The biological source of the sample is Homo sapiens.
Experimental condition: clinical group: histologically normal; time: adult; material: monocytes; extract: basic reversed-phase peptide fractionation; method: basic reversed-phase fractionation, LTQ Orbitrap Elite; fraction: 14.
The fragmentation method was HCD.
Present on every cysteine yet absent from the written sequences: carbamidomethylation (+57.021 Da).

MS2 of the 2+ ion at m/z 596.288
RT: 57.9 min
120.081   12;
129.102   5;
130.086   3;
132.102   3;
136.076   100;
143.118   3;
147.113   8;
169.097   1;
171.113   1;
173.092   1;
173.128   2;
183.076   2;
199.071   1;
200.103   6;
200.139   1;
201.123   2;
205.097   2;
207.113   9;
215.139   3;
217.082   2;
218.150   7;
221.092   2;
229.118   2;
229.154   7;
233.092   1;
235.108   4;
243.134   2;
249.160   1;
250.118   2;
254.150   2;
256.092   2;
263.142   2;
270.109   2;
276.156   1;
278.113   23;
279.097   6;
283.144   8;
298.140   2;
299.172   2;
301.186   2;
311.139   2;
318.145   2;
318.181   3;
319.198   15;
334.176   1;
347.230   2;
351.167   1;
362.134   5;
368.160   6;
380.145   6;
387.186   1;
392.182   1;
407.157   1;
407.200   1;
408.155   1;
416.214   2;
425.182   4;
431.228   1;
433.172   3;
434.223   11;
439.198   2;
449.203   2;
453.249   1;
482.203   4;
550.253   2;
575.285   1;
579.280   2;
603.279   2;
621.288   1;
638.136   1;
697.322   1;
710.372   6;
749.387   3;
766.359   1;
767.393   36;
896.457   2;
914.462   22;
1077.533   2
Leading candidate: [Carbamyl]-AYFGIYDTAK
Est. probability: 99%
Other contenders: none in contention
Elemental formula: C56H78N12O17
Backbone bonds with an ion: 8 of 9
Protein match: ADP/ATP translocase 2 (SLC25A5, P05141)
Position in protein: 190-199
Species: Homo sapiens
Observed mass: 1190.561 Da
Annotated peaks: y1 at 147.113, y2 at 218.150, y3 at 319.198, y4 at 434.223, y6 at 710.372, y7 at 767.393, y8 at 914.462, y9 at 1077.533, b2 at 278.113, b3 at 425.182, b4 at 482.203, y1-H2O at 129.102, y1-NH3 at 130.086, y2-H2O at 200.139, y2-NH3 at 201.123, y3-H2O at 301.186, y4-H2O at 416.214, y5-H2O at 579.280, y7-H2O at 749.387, y8-H2O at 896.457, a2 at 250.118, int. GI-CO at 143.118, int. GI at 171.113, int. TA at 173.092, int. DT-H2O at 199.071, int. FG at 205.097, int. DT at 217.082, int. YD at 279.097, int. YF-CO at 283.144, int. YF at 311.139, int. FGI at 318.181, int. GIY at 334.176, int. YDT-H2O at 362.134, int. YFG at 368.160, int. YDT at 380.145, int. IYD at 392.182, int. GIYD at 449.203, imm(F) at 120.081, imm(Y) at 136.076